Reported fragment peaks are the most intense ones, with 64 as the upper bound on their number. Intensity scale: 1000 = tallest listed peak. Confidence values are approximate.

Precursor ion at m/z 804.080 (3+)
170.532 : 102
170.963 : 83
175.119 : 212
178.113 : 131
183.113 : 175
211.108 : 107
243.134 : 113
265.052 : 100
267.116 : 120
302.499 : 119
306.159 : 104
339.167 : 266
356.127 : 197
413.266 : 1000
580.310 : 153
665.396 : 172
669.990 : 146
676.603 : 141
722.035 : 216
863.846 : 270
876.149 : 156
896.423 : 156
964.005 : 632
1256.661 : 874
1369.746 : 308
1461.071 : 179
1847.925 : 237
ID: EVQQDEALQLPHELDYLTIR
P(correct): 90%
Modifications: none | Monoisotopic mass: 2409.2176 Da | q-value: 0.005 | Species: Mus musculus | Precursor neutral mass: 2409.218 Da | Residues the ladder does not order: E1-Q9, H12-D15, Y16-I19
What each peak is:
- y1, 175.119
- b2-H2O, 211.108
- b3-H2O, 339.167
- y9++, 580.310
- y5, 665.396
- y10, 1256.661
- y11, 1369.746

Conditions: Sample species: Mus musculus. The study identifies RNA sequence elements in mouse 3′ UTRs that direct transcripts to neurites, using a massively parallel reporter assay in neuronal cell lines. Proteins binding the identified localization elements were found by pull-down with desthiobiotinylated RNA probes from lysates of differentiated CAD or N2a cells, followed by LC-MS/MS. Experimental condition: material: RNA pull-down eluate from differentiated neuronal cell lysate; extract: desthiobiotinylated RNA affinity purification. Digestion: trypsin. Source instrument: Q Exactive HF. The peak lists were processed by MaxQuant, which moves fragments of known charge to their 1+ m/z.